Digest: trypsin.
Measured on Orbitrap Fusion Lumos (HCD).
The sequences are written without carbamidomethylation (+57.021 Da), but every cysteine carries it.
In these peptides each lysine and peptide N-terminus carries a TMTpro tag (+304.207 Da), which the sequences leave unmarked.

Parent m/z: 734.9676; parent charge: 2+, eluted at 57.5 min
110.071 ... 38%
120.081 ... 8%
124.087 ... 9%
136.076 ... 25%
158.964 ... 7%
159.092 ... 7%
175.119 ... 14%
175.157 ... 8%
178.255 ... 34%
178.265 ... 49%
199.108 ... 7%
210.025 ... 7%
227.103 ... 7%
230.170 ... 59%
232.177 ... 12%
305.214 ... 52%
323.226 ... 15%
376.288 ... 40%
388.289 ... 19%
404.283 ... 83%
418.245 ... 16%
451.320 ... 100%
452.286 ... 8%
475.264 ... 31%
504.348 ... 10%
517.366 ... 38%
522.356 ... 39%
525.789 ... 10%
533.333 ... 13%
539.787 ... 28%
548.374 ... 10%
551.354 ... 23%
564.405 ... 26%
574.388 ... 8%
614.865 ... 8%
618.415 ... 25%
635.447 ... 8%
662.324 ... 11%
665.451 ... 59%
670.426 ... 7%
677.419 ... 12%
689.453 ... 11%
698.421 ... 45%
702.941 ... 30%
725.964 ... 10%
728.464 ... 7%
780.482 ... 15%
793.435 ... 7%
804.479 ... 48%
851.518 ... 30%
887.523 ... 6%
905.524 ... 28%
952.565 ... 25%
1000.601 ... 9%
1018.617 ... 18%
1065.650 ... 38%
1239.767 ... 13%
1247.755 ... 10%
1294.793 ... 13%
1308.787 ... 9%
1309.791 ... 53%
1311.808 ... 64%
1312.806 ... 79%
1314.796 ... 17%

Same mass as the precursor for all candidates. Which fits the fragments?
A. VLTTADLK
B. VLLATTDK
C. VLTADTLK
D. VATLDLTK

C
The b and y ions that match come to 11 for A, 7 for B, 15 for C and 9 for D.

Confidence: 99%
Marked peaks: 305.21: intact tag, 376.29: a1, 404.28: b1, 451.32: y1, 517.37: b2, 533.33: y7++, 564.41: y2, 618.42: b3, 665.45: y3, 689.45: b4, 725.96: prec-H2O++, 780.48: y4, 804.48: b5, 851.52: y5, 887.52: b6-H2O, 905.52: b6, 952.57: y6, 1000.60: b7-H2O, 1018.62: b7, 1065.65: y7